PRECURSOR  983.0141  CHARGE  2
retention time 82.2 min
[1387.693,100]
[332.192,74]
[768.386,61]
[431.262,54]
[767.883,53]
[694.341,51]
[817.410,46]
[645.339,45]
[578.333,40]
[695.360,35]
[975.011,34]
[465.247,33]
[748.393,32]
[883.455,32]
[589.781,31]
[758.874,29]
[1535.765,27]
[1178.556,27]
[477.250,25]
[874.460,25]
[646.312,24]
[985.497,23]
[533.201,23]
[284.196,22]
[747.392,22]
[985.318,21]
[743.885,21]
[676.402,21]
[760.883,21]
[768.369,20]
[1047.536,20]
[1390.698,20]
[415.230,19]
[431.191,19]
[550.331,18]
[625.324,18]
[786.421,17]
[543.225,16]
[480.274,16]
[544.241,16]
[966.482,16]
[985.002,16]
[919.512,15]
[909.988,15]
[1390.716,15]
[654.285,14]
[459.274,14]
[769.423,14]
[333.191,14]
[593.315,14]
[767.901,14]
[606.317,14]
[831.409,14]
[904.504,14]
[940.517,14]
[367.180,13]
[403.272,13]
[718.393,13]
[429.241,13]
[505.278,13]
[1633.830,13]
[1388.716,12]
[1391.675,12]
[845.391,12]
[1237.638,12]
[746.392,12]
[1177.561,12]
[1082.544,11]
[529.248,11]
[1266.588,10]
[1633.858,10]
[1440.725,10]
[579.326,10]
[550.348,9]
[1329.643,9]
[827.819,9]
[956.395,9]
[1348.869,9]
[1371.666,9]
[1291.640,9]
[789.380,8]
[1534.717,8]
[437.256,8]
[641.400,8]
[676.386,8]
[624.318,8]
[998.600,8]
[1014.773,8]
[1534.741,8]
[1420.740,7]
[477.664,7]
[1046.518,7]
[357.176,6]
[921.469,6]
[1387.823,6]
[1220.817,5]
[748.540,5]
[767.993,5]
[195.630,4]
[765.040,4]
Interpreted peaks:
| m/z | ion |
|---|---|
| 459.274 | y4 |
| 645.339 | y5 |
| 746.392 | y6 |
| 883.455 | y7 |
| 1046.518 | y8 |
| 1177.561 | y9 |
| 1387.693 | y11 |
| 694.341 | y11++ |
| 1534.741 | y12 |
| 767.883 | y12++ |
| 1633.830 | y13 |
| 817.410 | y13++ |
| 332.192 | b3 |
| 431.262 | b4 |
| 578.333 | b5 |
| 919.512 | b8 |
| 758.874 | y12-H2O++ |
| 403.272 | a4 |
| 284.196 | ALV internal |
Leading candidate: FALVFPLMYHTWNGIR
Reliability: 99%
Elemental formula: C96H137N23O20S
Monoisotopic mass: 1964.0131 Da
Precursor error: +0.3 ppm
Cleavages seen: 9 of 15
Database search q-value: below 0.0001
Protein match: Succinate dehydrogenase cytochrome b560 subunit, mitochondrial (SDHC, Q99643)
Residues: 118-133
Organism: Homo sapiens
Neutral mass: 1964.014 Da

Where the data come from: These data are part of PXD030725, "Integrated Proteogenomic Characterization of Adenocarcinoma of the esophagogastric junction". Sample from Homo sapiens. Conditions of this sample: material: esophagogastric junction tissue. The proteins underwent trypsin digestion. Run on autoflex.